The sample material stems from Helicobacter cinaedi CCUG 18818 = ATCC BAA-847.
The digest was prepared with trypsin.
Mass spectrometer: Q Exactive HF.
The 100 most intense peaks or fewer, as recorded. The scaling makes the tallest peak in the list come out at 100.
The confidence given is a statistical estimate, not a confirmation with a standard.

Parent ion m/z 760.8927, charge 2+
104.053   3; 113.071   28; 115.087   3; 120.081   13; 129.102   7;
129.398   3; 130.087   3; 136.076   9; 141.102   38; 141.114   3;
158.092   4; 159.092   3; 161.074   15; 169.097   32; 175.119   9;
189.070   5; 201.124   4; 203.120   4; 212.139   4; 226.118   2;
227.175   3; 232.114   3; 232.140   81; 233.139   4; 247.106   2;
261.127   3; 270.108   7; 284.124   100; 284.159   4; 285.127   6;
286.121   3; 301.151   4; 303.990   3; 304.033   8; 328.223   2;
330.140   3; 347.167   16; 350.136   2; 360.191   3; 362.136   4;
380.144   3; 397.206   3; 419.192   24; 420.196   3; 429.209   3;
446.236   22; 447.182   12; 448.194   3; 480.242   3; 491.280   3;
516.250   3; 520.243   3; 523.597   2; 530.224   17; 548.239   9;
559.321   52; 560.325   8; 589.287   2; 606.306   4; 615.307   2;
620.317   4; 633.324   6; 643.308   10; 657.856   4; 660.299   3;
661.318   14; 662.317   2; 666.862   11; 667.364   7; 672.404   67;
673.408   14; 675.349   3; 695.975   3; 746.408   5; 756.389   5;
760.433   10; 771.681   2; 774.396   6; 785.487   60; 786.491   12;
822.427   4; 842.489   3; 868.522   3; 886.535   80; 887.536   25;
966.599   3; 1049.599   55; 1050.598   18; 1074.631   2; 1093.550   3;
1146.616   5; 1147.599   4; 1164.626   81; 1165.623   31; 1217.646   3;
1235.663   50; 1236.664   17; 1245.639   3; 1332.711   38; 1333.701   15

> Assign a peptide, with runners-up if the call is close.
GMPADYTLLLVDGR
Confidence: 99%

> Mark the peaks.
104.053 imm. M, 136.076 imm. Y, 141.102 internal-PA-CO, 158.092 y1-NH3+, 161.074 a2+, 169.097 internal-PA, 175.119 y1+, 189.070 b2+, 227.175 internal-LL, 232.140 y2+, 284.124 internal-PAD, 285.127 internal-PAD iso1, 286.121 b3+, 328.223 internal-TLL, 330.140 y3-NH3+, 347.167 y3+, 350.136 internal-ADY, 362.136 internal-DYT-H2O, 380.144 internal-DYT, 429.209 y4-NH3+, 446.236 y4+, 548.239 internal-PADYT, 559.321 y5+, 560.325 y5+ iso1, 657.856 y12-H2O++, 661.318 internal-PADYTL, 662.317 internal-PADYTL iso1, 666.862 y12++, 667.364 y12++ iso1, 672.404 y6+, 673.408 y6+ iso1, 785.487 y7+, 786.491 y7+ iso1, 868.522 y8-H2O+, 886.535 y8+, 887.536 y8+ iso1, 1049.599 y9+, 1050.598 y9+ iso1, 1146.616 y10-H2O+, 1147.599 y10-NH3+, 1164.626 y10+, 1165.623 y10+ iso1, 1217.646 y11-H2O+, 1235.663 y11+, 1236.664 y11+ iso1, 1332.711 y12+

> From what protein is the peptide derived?
Ferric receptor (cfrA, A0AAI8MPL0), residues 126 to 139 (other genes whose proteins hold it: 1).

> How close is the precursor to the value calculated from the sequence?
Calculated m/z 760.8925 implies an error of +0.3 ppm.

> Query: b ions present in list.
b2 and b3.